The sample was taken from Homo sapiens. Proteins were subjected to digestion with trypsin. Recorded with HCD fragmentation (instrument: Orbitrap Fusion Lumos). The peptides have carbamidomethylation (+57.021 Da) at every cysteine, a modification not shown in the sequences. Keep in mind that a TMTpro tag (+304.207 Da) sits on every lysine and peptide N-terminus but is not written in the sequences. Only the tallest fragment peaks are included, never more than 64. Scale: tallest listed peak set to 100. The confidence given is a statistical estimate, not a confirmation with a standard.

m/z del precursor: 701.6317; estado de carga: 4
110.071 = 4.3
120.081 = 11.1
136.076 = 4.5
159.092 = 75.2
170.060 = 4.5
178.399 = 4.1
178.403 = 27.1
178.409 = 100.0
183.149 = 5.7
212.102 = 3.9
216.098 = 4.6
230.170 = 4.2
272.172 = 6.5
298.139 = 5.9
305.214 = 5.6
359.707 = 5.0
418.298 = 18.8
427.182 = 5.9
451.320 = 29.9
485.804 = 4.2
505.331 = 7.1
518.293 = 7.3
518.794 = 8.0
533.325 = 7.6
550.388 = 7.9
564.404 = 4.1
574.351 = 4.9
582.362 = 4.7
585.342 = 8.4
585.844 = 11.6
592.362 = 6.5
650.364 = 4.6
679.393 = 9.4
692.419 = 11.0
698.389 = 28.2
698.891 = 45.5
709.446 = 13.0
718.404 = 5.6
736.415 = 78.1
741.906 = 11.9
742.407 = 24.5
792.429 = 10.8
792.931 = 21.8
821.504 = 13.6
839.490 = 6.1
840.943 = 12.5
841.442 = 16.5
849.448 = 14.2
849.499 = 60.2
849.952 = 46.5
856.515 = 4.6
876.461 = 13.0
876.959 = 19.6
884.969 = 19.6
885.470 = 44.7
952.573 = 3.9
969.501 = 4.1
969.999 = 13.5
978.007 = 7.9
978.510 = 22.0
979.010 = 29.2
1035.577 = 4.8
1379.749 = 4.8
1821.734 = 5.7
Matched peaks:
imm. F: 120.081
imm. W: 159.092
internal NT: 216.098
y2+: 272.172
internal PEA: 298.139
whole tag: 305.214
b1+: 418.298
internal PEAE: 427.182
b2+: 505.331
b3-H2O+: 574.351
y10++: 585.342
y10++ iso1: 585.844
b3+: 592.362
b4+: 679.393
y6-NH3+: 692.419
y12++: 698.389
y12++ iso1: 698.891
y6+: 709.446
b5-H2O+: 718.404
b5+: 736.415
y13++: 741.906
y14++: 792.429
a6+: 821.504
y7-NH3+: 839.490
y15-NH3++: 840.943
y15-NH3++ iso1: 841.442
y15++: 849.448
b6+: 849.499
y7+: 856.515
y16-NH3++: 876.461
y16-NH3++ iso1: 876.959
y16++: 884.969
y8-NH3+: 952.573
y17-NH3++: 969.501
y17++: 978.007
b7+: 1035.577
Interpretation: LSSSGIWANTSPEAELFPALRPR
Confidence: 99%
Molecular formula: C120[13C]7H200N32[15N]2O37 | Precursor error: -0.4 ppm | Bonds covered: 15 of 22 | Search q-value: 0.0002 | Protein's organism: Homo sapiens | Observed mass: 2802.498 Da